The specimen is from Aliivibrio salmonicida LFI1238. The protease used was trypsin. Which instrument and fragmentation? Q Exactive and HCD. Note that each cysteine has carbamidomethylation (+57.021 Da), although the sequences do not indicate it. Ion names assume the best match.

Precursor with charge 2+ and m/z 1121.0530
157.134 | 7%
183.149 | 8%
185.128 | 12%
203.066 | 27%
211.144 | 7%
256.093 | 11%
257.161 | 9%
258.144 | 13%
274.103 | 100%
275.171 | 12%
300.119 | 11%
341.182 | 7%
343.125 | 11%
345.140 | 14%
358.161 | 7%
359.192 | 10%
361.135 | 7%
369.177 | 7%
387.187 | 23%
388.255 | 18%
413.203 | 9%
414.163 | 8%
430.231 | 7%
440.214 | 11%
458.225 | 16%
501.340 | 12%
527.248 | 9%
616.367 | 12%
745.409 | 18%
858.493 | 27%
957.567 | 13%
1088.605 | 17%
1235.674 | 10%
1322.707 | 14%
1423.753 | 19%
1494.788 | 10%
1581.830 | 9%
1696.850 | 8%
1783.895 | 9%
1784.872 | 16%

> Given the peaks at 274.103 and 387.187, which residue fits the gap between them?
The interval measures 113.084 and matches leucine or isoleucine (L/I), residue mass 113.084.

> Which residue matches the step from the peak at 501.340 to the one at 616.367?
The observed gap, 115.027, agrees with the residue mass of aspartate (D), 115.027.

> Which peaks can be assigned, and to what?
157.134 internal AL-28, 185.128 internal AL, 203.066 b2, 256.093 b3-18, 257.161 y2-18, 258.144 y2-17, 274.103 b3, 275.171 y2, 358.161 internal IED, 359.192 a4, 361.135 internal ASDS, 369.177 b4-18, 387.187 b4, 388.255 y3, 430.231 a5, 440.214 b5-18, 458.225 b5, 501.340 y4, 527.248 b6-18, 616.367 y5, 745.409 y6, 858.493 y7, 957.567 y8, 1088.605 y9, 1235.674 y10, 1322.707 y11, 1423.753 y12, 1494.788 y13, 1581.830 y14, 1696.850 y15, 1783.895 y16

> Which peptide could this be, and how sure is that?
SDALASDSATSFMVIEDILQK
Confidence: 0.99
Also possible: none in contention

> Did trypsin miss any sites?
No.

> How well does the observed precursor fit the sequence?
Calculated m/z 1121.0514 implies an error of +1.4 ppm.

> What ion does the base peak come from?
Identity of m/z 274.103: b3 - the first 3 residues (SDA), charge 1+.